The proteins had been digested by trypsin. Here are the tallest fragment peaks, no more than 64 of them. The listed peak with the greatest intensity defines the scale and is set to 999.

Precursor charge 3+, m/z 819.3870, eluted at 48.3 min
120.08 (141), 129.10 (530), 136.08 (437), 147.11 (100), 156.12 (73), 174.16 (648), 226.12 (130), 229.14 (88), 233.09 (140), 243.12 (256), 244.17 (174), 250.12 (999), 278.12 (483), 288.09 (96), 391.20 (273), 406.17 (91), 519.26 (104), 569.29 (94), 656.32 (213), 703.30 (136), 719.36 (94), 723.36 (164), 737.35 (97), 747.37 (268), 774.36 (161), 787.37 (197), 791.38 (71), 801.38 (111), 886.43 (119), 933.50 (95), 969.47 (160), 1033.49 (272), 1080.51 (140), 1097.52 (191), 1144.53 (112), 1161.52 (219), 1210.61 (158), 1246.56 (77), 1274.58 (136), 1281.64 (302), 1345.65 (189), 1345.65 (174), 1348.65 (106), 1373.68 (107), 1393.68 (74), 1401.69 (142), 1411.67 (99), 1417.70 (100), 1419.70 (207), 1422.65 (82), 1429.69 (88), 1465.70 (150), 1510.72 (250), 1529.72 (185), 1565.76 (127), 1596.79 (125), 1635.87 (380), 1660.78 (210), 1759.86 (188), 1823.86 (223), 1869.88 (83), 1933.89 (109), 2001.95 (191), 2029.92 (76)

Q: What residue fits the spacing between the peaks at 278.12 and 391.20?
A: A gap of 113.08 fits leucine or isoleucine (L/I), residue mass 113.08.

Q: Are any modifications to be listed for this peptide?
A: Yes. Modification list: oxidation on M13 and oxidation on M17.

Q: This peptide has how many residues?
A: The peptide is 20 residues long.

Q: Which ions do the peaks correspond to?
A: 519.26 = y4, 656.32 = y5, 787.37 = y6, 886.43 = y7, 1161.52 = y9, 1274.58 = y10, 1345.65 = y11, 1660.78 = y14, 1823.86 = y15, 1033.49 = y17++, 278.12 = b2, 391.20 = b3, 129.10 = y1-H2O, 969.47 = y8-CH4SO, 1097.52 = y9-CH4SO, 1210.61 = y10-CH4SO, 1596.79 = y14-CH4SO, 1759.86 = y15-CH4SO, 1933.89 = y16-H2O, 2001.95 = y17-CH4SO, 250.12 = a2, 406.17 = internal NQY, 136.08 = imm. Y

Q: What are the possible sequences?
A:
  NYINQYSEVAIQM[+15.9949]VMHM[+15.9949]QPK 0.99

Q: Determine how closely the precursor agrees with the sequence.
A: Theoretical m/z 819.3851; mass error +2.3 ppm.

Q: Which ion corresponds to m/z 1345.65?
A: The m/z 1345.65 peak is y11, meaning the last 11 residues (AIQMVMHMQPK), charge 1+.

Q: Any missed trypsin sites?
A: Zero missed sites.